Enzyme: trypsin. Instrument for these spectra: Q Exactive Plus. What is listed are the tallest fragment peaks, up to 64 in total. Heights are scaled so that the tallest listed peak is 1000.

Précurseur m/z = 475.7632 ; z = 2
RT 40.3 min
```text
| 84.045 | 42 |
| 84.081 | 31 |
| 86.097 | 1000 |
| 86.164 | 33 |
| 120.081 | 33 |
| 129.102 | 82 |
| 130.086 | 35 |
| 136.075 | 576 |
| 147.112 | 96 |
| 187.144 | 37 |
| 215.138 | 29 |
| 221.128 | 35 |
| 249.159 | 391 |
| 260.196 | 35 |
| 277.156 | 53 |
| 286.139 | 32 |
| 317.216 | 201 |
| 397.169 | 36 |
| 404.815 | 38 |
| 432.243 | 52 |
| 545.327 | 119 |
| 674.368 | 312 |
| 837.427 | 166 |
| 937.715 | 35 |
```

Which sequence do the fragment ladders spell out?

For precursor m/z 475.7632 and charge 2+: neutral mass 949.512 Da.

Starting from water plus a proton (19.018), the y series reads from the C-terminus:
y1 147.112: +128.094 = K
y2 260.196: +113.084 = L/I
y3 317.216: +57.020 = G
y4 432.243: +115.027 = D
y5 545.327: +113.084 = L/I
y6 674.368: +129.041 = E
y7 837.427: +163.059 = Y
Final y -> MH+: 113.09 = L/I

The spectrum is assigned to LYELDGLK, calculated mass 949.512 Da. These steps cannot tell L from I.

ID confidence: very strong
Assigned peaks:
mz,ion
147.112,y1+
260.196,y2+
317.216,y3+
432.243,y4+
545.327,y5+
674.368,y6+
837.427,y7+
277.156,b2+
129.102,y1-H2O+
130.086,y1-NH3+
249.159,a2+
286.139,int LDG
84.045,imm E-H2O
84.081,imm K-NH3
86.097,imm L/I
136.075,imm Y